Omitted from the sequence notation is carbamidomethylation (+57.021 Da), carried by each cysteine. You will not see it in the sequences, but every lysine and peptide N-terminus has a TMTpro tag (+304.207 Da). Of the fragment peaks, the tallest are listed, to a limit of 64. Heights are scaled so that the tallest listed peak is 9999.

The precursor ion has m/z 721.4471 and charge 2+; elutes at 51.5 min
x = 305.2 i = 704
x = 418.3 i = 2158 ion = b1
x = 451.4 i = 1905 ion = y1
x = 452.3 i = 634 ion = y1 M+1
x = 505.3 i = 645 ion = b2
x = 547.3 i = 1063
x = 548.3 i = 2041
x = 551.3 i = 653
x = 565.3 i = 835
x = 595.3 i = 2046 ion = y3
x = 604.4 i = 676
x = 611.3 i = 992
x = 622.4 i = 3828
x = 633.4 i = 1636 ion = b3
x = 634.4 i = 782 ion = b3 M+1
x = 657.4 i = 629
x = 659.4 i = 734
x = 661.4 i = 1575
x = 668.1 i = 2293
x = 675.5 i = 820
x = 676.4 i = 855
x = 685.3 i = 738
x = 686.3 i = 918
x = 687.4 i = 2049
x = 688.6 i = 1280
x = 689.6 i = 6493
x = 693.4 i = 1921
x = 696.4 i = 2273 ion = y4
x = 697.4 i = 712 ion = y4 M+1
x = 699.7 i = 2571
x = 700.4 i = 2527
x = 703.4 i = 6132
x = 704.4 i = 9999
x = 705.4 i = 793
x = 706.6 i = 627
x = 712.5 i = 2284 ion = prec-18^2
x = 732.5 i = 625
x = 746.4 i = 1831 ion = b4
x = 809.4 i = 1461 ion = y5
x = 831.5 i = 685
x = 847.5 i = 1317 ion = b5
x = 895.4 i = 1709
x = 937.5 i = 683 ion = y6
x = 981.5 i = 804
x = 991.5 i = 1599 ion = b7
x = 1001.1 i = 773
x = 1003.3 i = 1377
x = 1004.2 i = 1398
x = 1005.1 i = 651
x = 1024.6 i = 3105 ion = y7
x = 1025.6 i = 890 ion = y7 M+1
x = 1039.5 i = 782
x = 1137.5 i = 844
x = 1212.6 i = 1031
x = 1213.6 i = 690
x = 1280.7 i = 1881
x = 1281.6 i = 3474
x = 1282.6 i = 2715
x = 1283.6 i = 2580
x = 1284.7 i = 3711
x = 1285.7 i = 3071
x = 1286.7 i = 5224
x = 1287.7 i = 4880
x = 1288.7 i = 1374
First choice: LSQLTGSK
ID confidence: very likely, 90%
Competing matches: nothing close
Modifications: only the fixed ones | Formula: C51[13C]14H114N12[15N]4O19 | Calculated mass: 1440.8797 Da | Matched intensity: 22% | Measured neutral mass: 1440.880 Da | Specificity: one end was not made by the enzyme | Stretches of unproven order: G6-S7

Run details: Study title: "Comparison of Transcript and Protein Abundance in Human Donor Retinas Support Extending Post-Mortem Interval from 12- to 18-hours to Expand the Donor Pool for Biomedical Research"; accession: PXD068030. Species of origin: Homo sapiens. Experimental condition: material: retina (macular punch inferior to fovea); mixed in multiplex: post-mortem interval 12 h and 18 h, 7 donors; fraction: high pH fraction 32% acetonitrile. Proteolytic enzyme: trypsin. Data were collected with CID fragmentation on Orbitrap Eclipse. MS2 resolution: low (0.5 m/z tolerance).